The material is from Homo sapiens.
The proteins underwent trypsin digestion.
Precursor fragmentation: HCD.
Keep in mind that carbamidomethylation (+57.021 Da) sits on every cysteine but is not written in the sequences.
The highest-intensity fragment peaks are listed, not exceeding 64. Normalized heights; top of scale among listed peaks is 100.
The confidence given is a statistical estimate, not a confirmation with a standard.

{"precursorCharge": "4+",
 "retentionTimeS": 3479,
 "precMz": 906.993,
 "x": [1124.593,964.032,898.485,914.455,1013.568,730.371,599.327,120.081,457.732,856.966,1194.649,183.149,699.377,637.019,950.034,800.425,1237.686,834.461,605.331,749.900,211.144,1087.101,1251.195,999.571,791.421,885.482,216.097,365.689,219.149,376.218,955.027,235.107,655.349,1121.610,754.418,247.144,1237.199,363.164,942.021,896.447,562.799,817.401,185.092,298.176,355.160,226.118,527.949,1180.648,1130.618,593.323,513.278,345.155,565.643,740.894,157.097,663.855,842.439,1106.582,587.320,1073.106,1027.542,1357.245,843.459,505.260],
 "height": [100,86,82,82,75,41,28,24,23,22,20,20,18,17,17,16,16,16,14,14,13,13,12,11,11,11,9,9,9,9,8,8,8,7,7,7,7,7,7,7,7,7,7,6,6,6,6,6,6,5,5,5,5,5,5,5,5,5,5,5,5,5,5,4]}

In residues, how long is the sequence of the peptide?
It contains 33 residues.

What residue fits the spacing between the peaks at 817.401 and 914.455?
The distance between the peaks is 97.054, which fits the residue mass of proline (P), 97.053.

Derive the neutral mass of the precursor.
The value is 3623.943 Da, the product of (m/z − 1.00728) and 4.

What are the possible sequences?
RLNEAAVTVSREATTLTIVFSQLPLPSPQETQK (99%)

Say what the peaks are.
376.218 -> y3 | 505.260 -> y4 | 730.371 -> y6 | 365.689 -> y6++ | 817.401 -> y7 | 914.455 -> y8 | 457.732 -> y8++ | 1027.542 -> y9 | 1124.593 -> y10 | 562.799 -> y10++ | 1237.686 -> y11 | 513.278 -> b4 | 655.349 -> b6 | 754.418 -> b7 | 663.855 -> b12++ | 699.377 -> b13++ | 749.900 -> b14++ | 800.425 -> b15++ | 856.966 -> b16++ | 605.331 -> b17+++ | 964.032 -> b18++ | 1013.568 -> b19++ | 1087.101 -> b20++ | 1130.618 -> b21++ | 1194.649 -> b22++ | 1251.195 -> b23++ | 834.461 -> b23+++ | 896.447 -> y8-H2O | 1106.582 -> y10-H2O | 1180.648 -> b11-NH3 | 740.894 -> b14-H2O++ | 791.421 -> b15-H2O++ | 898.485 -> b17-H2O++ | 955.027 -> b18-H2O++ | 1121.610 -> b21-H2O++ | 157.097 -> PS-CO internal | 183.149 -> LP-CO internal | 185.092 -> PS internal | 211.144 -> LP internal | 216.097 -> SQ internal | 219.149 -> VF-CO internal | 226.118 -> PQ internal | 235.107 -> FS internal | 247.144 -> VF internal | 298.176 -> LPS internal | 345.155 -> FSQ-H2O internal | 355.160 -> PQE internal | 363.164 -> FSQ internal | 120.081 -> immonium F

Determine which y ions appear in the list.
y3, y4, y6, y7, y8, y9, y10 and y11.

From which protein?
Cyclin-D1-binding protein 1 (CCNDBP1, O95273), residues 55 to 87.